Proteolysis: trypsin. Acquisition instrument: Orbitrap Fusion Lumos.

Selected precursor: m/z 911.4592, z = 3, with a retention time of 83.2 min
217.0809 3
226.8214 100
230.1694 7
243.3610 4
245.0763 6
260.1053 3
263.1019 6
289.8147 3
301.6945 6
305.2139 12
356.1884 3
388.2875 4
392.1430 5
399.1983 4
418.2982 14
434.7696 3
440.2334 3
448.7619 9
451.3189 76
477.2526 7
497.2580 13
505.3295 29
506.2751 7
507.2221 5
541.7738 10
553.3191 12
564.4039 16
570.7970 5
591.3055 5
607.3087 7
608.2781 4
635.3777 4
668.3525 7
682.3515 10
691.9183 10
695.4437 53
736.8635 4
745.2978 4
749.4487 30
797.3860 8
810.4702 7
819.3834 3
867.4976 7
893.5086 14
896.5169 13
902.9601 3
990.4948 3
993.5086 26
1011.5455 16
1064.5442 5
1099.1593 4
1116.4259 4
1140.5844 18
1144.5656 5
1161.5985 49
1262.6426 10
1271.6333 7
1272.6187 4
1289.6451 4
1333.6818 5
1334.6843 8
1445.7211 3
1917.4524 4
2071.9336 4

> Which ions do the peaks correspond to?
- 440.2334: y4
- 553.3191: y5 +I
- 668.3525: y6 +D
- 797.3860: y7 +E
- 399.1983: y7^2
- 993.5086: y9 +PV
- 497.2580: y9^2
- 1064.5442: y10 +A
- 1161.5985: y11 +P
- 1262.6426: y12 +T
- 1333.6818: y13 +A
- 418.2982: b1 +[TMTpro]-L
- 505.3295: b2 +S
- 749.4487: b4 +PF
- 896.5169: b5 +F
- 1011.5455: b6 +D
- 1140.5844: b7 +E
- 1271.6333: b8 +M
- 1144.5656: y11-NH3
- 392.1430: internal-FDE
- 507.2221: internal-PFFD
- 305.2139: cleaved tag

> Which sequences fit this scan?
* [TMTpro]-LSPFFDEMQATPAPVEDIHGAR [99%]

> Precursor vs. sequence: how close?
The computed m/z is 911.4606; the error is therefore -1.6 ppm.

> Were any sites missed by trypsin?
Zero missed sites.

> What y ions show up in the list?
y4, y5, y6, y7, y9, y10, y11, y12 and y13.